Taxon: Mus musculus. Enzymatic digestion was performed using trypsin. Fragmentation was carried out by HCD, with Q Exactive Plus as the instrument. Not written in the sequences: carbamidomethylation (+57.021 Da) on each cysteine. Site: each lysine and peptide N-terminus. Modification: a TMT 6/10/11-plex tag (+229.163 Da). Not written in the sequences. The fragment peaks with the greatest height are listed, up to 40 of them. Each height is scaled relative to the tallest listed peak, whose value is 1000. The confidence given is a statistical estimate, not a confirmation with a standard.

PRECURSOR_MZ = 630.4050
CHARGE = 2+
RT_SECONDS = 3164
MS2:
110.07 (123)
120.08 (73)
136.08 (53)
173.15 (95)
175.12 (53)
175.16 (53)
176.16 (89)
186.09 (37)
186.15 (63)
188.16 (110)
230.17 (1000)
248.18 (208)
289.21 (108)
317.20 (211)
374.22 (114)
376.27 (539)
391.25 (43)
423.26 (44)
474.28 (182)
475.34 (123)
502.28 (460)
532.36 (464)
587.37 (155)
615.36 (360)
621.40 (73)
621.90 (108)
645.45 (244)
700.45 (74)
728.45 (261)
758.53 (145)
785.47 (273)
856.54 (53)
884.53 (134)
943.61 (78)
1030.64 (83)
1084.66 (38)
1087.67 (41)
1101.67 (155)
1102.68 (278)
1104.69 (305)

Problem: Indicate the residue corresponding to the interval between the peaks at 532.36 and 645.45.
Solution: The interval measures 113.09 and matches leucine or isoleucine (L/I), residue mass 113.08.

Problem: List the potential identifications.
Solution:
- SGQLLGVK (0.99)

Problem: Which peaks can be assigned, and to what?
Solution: cleaved tag = 230.17 | y1 = 376.27 | y3 = 532.36 | b3 = 502.28 | b4 = 615.36 | b6 = 785.47 | b5 = 728.45 | y4 = 645.45 | b1 = 317.20 | a3 = 474.28 | a4 = 587.37 | y5 = 758.53 | b7 = 884.53 | y2 = 475.34 | b2 = 374.22 | a1 = 289.21 | parent-NH3 2+ = 621.90 | y7 = 943.61 | a5 = 700.45 | parent-H2O 2+ = 621.40 | a7 = 856.54 | GQ internal = 186.09